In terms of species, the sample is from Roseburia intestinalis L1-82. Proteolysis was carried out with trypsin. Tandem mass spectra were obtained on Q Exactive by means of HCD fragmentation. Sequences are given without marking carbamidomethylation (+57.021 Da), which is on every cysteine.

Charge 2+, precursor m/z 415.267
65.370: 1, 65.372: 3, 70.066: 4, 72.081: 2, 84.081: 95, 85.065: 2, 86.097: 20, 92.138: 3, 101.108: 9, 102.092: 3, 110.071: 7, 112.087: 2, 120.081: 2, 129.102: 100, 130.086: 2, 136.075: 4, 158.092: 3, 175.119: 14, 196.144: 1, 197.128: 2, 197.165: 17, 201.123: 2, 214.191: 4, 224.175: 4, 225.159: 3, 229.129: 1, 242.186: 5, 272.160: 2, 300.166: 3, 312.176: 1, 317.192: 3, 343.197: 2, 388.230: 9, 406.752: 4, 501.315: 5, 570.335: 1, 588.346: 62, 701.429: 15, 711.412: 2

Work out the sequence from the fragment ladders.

Precursor record: m/z 415.267 | charge 2+ | neutral mass 828.519 Da.

y ions in order from the C-terminus, measured from water plus a proton (19.018):
y1 175.119: +156.101 = R
y3 317.192: +142.073 = perhaps A + A
y4 388.230: +71.038 = A
y5 501.315: +113.085 = L/I
y6 588.346: +87.031 = S
y7 701.429: +113.083 = L/I
Intact peptide (MH+) less the final y ion: 128.10 = K

Combined: KLSLA[142.073 Da]R. These steps give only the mass of each gap. L stands for leucine or isoleucine, which have the same mass.

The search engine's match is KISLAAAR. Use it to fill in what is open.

AA weighs 142.074, for the gap of 142.073.
Peptide mass: 828.518 Da (calculated).

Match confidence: 99%
Peak assignments:
- y1+, 175.119
- y3+, 317.192
- y4+, 388.230
- y5+, 501.315
- y6+, 588.346
- y7+, 701.429
- b2+, 242.186
- y1-NH3+, 158.092
- y2-NH3+, 229.129
- y3-NH3+, 300.166
- y6-H2O+, 570.335
- b2-H2O+, 224.175
- b2-NH3+, 225.159
- a1+, 101.108
- a2+, 214.191
- precursor-NH3++, 406.752
- internal SLA, 272.160
- internal SLAA, 343.197
- K-NH3 immonium, 84.081
- L/I immonium, 86.097
- R-NH3 immonium, 112.087